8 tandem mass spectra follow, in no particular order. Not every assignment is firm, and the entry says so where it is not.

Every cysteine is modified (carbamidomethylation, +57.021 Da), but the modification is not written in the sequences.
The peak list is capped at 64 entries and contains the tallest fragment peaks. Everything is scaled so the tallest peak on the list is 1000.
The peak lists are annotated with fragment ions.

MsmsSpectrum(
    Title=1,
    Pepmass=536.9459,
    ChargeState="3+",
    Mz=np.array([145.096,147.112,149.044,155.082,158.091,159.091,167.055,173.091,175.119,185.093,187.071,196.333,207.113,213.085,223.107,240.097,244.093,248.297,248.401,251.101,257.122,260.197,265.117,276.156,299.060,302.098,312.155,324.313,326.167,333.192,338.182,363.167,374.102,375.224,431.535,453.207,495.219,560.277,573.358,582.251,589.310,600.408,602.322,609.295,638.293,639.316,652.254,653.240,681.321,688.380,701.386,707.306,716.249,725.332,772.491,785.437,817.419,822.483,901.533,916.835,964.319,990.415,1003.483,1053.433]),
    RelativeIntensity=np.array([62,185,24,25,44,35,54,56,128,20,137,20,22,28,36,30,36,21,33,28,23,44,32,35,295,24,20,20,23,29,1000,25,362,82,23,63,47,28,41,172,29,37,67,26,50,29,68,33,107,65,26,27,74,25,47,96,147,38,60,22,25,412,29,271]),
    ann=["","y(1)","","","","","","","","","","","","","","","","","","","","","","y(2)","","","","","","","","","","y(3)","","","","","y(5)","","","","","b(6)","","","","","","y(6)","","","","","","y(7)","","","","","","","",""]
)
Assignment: VDSHGLQSPDVVVEK (90%)
PTMs: none | Chemical formula: C69H113N19O25 | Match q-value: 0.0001 | Protein's organism: Caenorhabditis elegans

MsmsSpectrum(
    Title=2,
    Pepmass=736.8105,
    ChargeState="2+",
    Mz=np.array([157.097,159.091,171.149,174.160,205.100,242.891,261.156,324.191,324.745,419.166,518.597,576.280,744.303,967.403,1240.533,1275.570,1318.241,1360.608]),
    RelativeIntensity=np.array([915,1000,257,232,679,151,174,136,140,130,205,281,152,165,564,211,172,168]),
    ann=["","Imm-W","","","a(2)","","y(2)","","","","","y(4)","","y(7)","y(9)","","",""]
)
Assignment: TMWSDFEWENK (90%)
PTMs: none | Chemical formula: C67H89N15O21S | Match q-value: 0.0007 | Protein's organism: Caenorhabditis elegans

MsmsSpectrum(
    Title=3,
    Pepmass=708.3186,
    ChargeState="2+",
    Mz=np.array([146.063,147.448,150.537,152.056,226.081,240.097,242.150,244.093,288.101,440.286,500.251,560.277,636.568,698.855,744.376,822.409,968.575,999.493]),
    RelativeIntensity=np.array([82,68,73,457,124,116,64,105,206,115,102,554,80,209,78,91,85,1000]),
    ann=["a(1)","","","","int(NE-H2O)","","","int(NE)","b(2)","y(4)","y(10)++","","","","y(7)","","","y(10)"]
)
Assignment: (ac)-MNEPSACSGPPVK (90%)
PTMs: acetylation on the N-terminus | Chemical formula: C58H94N16O21S2 | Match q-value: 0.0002 | Protein's organism: Caenorhabditis elegans

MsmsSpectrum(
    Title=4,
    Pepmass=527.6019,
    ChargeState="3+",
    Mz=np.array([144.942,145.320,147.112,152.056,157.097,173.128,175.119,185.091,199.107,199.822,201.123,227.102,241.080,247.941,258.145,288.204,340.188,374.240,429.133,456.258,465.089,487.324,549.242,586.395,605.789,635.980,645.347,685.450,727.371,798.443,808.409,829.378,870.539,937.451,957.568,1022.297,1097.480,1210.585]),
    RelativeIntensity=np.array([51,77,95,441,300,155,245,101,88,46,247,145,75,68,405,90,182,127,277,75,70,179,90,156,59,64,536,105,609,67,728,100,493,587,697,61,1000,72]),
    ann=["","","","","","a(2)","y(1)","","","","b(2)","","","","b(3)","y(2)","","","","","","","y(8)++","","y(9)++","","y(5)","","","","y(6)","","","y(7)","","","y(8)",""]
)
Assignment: ISGLLCEYGYHLR (99%)
PTMs: only the fixed ones | Chemical formula: C71H109N19O20S | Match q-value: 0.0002 | Protein's organism: Caenorhabditis elegans

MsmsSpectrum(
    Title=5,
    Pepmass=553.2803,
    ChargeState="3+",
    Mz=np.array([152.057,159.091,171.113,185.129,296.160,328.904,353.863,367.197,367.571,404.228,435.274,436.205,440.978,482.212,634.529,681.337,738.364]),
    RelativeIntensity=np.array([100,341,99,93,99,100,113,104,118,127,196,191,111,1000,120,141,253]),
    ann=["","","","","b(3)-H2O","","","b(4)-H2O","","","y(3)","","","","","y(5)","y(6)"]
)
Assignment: EALAVAYTTGMDFIR (60%)

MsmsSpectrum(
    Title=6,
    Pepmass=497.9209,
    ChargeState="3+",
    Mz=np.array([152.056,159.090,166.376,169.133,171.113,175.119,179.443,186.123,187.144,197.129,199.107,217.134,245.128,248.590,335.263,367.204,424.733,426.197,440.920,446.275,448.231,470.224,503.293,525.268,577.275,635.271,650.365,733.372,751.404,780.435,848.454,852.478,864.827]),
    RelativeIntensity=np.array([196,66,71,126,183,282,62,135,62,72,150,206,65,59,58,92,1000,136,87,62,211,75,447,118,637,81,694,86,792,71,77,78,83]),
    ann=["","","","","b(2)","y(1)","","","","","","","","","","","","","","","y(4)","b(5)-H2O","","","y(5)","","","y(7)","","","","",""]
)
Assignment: VASETIASGVEAAMR (90%)
PTMs: none | Chemical formula: C61H106N18O23S | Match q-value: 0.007 | Protein's organism: Caenorhabditis elegans

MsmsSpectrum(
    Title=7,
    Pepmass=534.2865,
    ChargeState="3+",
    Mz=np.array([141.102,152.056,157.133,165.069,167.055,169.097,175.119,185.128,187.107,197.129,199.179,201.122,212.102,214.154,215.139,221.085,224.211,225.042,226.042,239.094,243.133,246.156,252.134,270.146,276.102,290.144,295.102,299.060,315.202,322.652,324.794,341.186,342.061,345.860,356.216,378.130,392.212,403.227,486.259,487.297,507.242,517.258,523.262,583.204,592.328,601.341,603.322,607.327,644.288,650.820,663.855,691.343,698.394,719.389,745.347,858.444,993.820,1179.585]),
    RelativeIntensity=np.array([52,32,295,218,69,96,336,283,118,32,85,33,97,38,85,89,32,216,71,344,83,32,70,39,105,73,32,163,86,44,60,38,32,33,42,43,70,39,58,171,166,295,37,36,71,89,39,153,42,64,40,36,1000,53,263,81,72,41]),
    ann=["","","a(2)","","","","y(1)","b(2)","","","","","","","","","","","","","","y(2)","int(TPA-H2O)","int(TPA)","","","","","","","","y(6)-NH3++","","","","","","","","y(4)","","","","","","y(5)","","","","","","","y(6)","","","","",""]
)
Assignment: ALTPATFSNPNQLAR (90%)
PTMs: none | Chemical formula: C70H113N21O22 | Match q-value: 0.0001 | Protein's organism: Caenorhabditis elegans

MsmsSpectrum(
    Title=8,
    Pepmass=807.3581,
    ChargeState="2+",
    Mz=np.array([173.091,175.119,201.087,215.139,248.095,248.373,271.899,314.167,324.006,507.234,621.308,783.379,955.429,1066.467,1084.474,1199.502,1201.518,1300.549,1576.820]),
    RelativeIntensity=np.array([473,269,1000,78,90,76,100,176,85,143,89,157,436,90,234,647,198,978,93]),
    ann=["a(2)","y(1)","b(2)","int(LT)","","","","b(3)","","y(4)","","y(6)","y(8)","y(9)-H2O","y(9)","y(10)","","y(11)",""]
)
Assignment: AELTDEGDYICTAR (99%)
PTMs: only the fixed ones | Chemical formula: C66H104N18O27S | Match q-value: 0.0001 | Protein's organism: Caenorhabditis elegans

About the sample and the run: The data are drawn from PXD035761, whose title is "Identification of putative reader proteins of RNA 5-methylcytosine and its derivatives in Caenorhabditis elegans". The sample derives from Caenorhabditis elegans. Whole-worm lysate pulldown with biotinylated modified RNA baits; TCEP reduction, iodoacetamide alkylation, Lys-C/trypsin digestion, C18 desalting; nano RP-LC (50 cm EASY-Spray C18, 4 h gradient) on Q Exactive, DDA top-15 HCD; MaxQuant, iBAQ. Enzyme used for proteolysis: trypsin. The instrument used was Q Exactive. Where isotope peaks gave a fragment's charge, it was converted to its singly charged m/z.